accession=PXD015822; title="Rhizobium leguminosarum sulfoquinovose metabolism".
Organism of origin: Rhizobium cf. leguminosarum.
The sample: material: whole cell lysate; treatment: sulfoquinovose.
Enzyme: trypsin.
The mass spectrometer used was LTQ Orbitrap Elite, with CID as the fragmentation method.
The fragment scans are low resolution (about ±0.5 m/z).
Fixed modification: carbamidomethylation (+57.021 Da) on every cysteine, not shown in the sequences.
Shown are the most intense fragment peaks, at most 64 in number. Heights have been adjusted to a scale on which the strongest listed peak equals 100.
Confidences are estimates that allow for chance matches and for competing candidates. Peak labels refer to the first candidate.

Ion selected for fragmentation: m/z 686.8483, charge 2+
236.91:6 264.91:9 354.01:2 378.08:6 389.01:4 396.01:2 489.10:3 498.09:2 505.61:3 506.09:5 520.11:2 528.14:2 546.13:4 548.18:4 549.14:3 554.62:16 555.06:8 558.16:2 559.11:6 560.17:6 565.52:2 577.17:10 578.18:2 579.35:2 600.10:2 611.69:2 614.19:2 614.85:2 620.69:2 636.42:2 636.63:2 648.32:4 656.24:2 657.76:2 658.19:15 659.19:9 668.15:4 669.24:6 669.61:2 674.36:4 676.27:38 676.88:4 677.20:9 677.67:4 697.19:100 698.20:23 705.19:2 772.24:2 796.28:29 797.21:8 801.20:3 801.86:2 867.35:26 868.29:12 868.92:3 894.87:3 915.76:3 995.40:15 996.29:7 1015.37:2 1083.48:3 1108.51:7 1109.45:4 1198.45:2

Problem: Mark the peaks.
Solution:
- b2+, 264.91
- b3+, 378.08
- b4-NH3+, 489.10
- b4+, 506.09
- y9++, 554.62
- b5-H2O+, 559.11
- b5-NH3+, 560.17
- b5+, 577.17
- b5+ M+1, 578.18
- a6+, 648.32
- b6-H2O+, 658.19
- b6+, 676.27
- y5+, 697.19
- y5+ M+1, 698.20
- y6+, 796.28
- y6+ M+1, 797.21
- y7+, 867.35
- y7+ M+1, 868.29
- y8+, 995.40
- y8+ M+1, 996.29
- b9+, 1083.48
- y9+, 1108.51
- y9+ M+1, 1109.45
- b10+, 1198.45

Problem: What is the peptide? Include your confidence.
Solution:
* TYLQAVPYFDR, near certain, 99%

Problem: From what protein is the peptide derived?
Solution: NADH-quinone oxidoreductase subunit D (nuoD, B5ZYL5, Rhizobium leguminosarum), residues 57 to 67; number of other genes with the same peptide: 1.

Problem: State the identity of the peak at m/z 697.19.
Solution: m/z 697.19, ion y5+, the last 5 residues (PYFDR), charge 1+.

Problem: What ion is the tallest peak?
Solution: The peak at m/z 697.19 is y5+: the last 5 residues (PYFDR), charge 1+.